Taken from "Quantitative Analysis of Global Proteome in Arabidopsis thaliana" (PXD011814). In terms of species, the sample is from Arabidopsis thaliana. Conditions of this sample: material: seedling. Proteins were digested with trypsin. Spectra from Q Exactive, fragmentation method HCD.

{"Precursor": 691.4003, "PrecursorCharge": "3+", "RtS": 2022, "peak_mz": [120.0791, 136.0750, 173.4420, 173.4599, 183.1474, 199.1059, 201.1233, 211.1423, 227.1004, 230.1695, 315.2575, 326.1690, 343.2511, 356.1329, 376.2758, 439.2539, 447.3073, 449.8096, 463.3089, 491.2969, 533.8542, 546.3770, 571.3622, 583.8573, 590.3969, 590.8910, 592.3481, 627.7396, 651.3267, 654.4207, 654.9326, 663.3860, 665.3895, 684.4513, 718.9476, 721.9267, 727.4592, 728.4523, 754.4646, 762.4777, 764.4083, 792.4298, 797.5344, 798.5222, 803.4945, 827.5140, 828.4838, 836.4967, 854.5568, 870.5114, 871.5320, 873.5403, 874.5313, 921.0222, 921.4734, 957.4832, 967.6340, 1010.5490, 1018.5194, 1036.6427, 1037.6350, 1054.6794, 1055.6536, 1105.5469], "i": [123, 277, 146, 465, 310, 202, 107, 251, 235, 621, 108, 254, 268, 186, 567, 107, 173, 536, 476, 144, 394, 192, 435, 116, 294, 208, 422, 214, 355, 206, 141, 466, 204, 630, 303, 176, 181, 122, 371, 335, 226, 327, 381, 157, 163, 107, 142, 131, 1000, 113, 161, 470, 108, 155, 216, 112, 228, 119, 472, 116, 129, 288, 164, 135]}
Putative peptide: [TMT6plex]-VLEIIGISPEEAESK[TMT6plex], probability 99%
Modifications: a TMT 6/10/11-plex tag on the N-terminus and a TMT 6/10/11-plex tag on K15
Elemental formula: C87[13C]8H160N18[15N]2O30
Monoisotopic mass: 2071.1818 Da
Intensity explained: 40%
Bond coverage: 12 of 14
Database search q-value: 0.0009
Observed mass: 2071.179 Da
Order taken from the database: V1-E3
Annotation: y1 (376.2758) | y2 (463.3089) | y3 (592.3481) | y4 (663.3860) | y5 (792.4298) | y6 (921.4734) | y7 (1018.5194) | y8 (1105.5469) | b3 (571.3622) | b4 (684.4513) | b5 (797.5344) | b6 (854.5568) | b7 (967.6340) | b8 (1054.6794) | b8-H2O (1036.6427) | whole tag (230.1695)